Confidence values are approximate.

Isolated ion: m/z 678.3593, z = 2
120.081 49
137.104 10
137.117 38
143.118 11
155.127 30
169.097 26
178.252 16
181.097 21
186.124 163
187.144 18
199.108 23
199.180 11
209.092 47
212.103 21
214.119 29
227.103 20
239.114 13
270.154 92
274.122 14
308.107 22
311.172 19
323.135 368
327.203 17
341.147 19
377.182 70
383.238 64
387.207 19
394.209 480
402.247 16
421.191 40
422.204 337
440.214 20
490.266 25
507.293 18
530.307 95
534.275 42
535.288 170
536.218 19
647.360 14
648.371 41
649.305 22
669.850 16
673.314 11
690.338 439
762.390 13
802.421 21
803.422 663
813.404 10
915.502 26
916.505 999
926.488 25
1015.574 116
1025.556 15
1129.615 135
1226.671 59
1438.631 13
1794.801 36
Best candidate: EPNVLIC[Carbamidomethyl]FIDK[Label:13C(6)15N(2)] [confident, 99%]
Elemental formula: C55[13C]6H98N12[15N]2O18S | Calculated monoisotopic mass: 1354.7046 Da | Precursor mass error: -0.4 ppm | Intensity explained: 82% | From protein: HLA class II histocompatibility antigen, DR alpha chain (HLA-DRA, P01903) | Position in protein: 126-136 | Residues whose order the peaks leave open: none
Identified fragments: 120.081 Imm-F, 137.117 y1-H2O, 155.127 y1, 186.124 internal-NV-CO, 199.108 a2, 209.092 b2-H2O, 212.103 internal-PN, 214.119 internal-NV, 227.103 b2, 270.154 y2, 274.122 internal-IC[Carbamidomethyl], 308.107 internal-C[Carbamidomethyl]F, 311.172 internal-PNV, 323.135 b3-H2O, 327.203 internal-NVL, 341.147 b3, 383.238 y3, 387.207 internal-LIC[Carbamidomethyl], 421.191 internal-IC[Carbamidomethyl]F, 422.204 b4-H2O, 440.214 b4, 530.307 y4, 534.275 internal-LIC[Carbamidomethyl]F, 535.288 b5-H2O, 536.218 internal-C[Carbamidomethyl]FID, 648.371 b6-H2O, 669.850 parent-NH3(2+), 673.314 y5-NH3, 690.338 y5, 803.422 y6, 916.505 y7, 1015.574 y8, 1129.615 y9, 1226.671 y10

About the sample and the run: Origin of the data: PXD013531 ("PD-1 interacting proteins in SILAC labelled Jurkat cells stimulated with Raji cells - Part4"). Organism: Homo sapiens. The sample: strain: Jurkat T cells with heavy-labelled Raji B cells; material: PD-1-OST affinity-purified complexes from cell lysate; extract: Strep-Tactin affinity purification. The sample was digested using trypsin. Acquisition instrument: Orbitrap Fusion Lumos. Fragments with a clear isotope pattern were recalculated as singly charged ions.